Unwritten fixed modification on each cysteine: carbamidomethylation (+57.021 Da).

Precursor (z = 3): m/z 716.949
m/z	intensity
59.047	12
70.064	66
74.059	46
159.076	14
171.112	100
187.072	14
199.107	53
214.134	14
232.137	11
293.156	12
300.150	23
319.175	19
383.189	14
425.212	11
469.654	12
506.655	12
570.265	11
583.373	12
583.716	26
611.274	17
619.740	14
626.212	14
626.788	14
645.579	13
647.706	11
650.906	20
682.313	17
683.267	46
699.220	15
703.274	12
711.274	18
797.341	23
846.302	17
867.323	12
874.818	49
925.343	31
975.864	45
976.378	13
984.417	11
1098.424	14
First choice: TPTTGGGGGGGGGDDADDAYESGR plus a sodium ion in place of a proton (+21.982 Da), site not determined, probability 0.40
Neutral mass: 2147.825 Da
Peak identities: 232.137 is y2, 319.175 is y3, 611.274 is y5, 682.313 is y6, 797.341 is y7, 1098.424 is y10, 846.302 is y19++, 874.818 is y20++, 925.343 is y21++, 975.864 is y22++, 683.267 is y23+++, 199.107 is b2, 300.150 is b3, 383.189 is b4-H2O, 74.059 is a1, 171.112 is a2, 711.274 is p-NH3+++, 159.076 is int. TG, 187.072 is int. DA, 70.064 is Imm-P

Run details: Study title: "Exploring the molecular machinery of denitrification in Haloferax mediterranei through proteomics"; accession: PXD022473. Sample species: Haloferax mediterranei ATCC 33500. Sample details: strain: R-4 (ATCC 33500); material: membrane fraction (detergent micelles); genotype: wild type; treatment: anaerobic with 50 mM nitrate (denitrifying); time: 6 days anaerobic incubation; medium: 20% salt water with 0.5% yeast extract; extract: Triton X-100 solubilised membrane proteins; method: reversed-phase peptide LC, positive ESI QTOF, Auto MS/MS. Proteins were proteolysed with trypsin. Fragmentation method: CID.